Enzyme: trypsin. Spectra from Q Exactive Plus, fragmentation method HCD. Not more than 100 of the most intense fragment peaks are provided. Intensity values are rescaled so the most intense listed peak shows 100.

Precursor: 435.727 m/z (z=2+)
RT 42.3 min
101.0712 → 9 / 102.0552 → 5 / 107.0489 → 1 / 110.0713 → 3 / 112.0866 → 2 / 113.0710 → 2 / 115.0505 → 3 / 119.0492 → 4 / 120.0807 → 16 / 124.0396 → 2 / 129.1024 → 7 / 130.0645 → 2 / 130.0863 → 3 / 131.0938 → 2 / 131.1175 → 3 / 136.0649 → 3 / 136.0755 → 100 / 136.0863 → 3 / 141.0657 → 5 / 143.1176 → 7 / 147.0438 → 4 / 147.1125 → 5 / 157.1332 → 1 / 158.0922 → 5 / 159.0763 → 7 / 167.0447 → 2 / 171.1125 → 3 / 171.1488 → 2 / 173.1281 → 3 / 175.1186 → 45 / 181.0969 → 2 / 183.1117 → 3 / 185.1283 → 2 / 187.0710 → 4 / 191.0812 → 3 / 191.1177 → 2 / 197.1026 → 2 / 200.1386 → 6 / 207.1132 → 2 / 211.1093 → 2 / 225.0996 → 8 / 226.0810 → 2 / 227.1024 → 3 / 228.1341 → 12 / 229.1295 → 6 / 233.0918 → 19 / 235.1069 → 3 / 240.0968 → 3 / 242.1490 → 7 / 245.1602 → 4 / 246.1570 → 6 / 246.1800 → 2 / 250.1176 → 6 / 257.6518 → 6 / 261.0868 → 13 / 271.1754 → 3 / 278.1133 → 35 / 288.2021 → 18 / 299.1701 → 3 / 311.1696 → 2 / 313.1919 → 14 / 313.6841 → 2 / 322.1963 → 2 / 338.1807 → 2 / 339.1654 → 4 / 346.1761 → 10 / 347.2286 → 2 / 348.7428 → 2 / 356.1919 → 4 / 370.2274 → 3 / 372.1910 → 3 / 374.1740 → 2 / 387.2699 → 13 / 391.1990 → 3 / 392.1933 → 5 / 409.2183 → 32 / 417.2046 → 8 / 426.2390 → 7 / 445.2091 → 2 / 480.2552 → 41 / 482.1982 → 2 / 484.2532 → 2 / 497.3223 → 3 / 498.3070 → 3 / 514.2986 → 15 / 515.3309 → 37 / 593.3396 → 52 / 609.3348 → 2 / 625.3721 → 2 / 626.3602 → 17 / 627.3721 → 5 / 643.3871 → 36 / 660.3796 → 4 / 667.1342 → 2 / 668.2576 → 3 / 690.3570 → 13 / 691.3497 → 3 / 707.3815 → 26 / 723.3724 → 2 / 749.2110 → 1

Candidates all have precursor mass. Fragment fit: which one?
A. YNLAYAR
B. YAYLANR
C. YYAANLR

Answer: A (YNLAYAR). Ion types: b and y; matched: 8 for A, 3 for B and 3 for C.

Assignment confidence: almost certain, 99%
Explained peaks: 175.1186 is y1, 246.1570 is y2, 409.2183 is y3, 480.2552 is y4, 593.3396 is y5, 707.3815 is y6, 278.1133 is b2, 391.1990 is b3, 158.0922 is y1-NH3, 229.1295 is y2-NH3, 392.1933 is y3-NH3, 690.3570 is y6-NH3, 261.0868 is b2-NH3, 374.1740 is b3-NH3, 445.2091 is b4-NH3, 250.1176 is a2, 157.1332 is internal LA-CO, 185.1283 is internal LA, 200.1386 is internal NL-CO, 207.1132 is internal AY-CO, 228.1341 is internal NL, 235.1069 is internal AY, 299.1701 is internal NLA, 112.0866 is imm(R-NH3), 136.0755 is imm(Y)